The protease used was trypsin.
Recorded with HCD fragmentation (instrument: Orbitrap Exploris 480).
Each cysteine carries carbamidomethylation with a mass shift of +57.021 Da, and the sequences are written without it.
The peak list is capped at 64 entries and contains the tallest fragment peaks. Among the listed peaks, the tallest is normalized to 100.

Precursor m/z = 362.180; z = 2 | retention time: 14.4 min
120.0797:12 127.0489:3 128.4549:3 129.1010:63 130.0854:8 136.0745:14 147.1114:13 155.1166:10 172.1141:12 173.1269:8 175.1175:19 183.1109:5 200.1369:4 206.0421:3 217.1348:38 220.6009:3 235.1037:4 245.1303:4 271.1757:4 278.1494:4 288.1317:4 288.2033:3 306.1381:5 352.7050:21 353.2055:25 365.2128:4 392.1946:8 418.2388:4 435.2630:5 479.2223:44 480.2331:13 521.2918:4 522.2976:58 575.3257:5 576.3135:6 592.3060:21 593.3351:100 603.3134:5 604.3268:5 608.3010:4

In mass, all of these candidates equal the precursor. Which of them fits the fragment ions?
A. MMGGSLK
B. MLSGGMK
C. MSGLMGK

Option: B; peptide: MLSGGMK.

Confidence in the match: 98%
Peak assignments:
  147.1114 y1
  278.1494 y2
  392.1946 y4
  479.2223 y5
  592.3060 y6
  245.1303 b2
  129.1010 y1-H2O
  130.0854 y1-NH3
  217.1348 a2